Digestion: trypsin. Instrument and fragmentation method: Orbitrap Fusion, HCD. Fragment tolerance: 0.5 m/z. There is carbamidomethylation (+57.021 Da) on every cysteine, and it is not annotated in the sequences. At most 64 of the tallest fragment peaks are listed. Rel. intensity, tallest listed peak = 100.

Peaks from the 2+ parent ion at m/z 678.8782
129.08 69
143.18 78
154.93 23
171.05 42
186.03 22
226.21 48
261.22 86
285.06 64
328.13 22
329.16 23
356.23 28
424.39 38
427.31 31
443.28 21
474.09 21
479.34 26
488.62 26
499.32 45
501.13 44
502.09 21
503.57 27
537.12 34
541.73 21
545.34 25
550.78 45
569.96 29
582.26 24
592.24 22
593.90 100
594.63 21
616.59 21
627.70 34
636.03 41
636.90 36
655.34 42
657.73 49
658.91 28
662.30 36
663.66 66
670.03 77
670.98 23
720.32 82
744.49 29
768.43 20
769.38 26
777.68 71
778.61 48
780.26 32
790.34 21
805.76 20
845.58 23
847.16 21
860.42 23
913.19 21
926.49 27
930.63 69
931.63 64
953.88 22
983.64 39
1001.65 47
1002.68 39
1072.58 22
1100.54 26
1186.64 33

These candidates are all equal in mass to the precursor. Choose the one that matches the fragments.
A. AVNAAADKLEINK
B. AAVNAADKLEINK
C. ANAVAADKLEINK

A. How many b and y ions does each candidate match? 16 for A, 11 for B and 13 for C.

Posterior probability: 0.99
Peak labels: 129.08 is y1-H2O, 143.18 is a2, 171.05 is b2, 261.22 is y2, 285.06 is b3, 328.13 is a4, 356.23 is b4, 427.31 is b5, 503.57 is y4, 537.12 is y10(2+), 593.90 is y11(2+), 616.59 is y5, 670.03 is precursor-H2O(2+), 744.49 is y6, 930.63 is y8, 983.64 is b10, 1001.65 is y9, 1072.58 is y10, 1186.64 is y11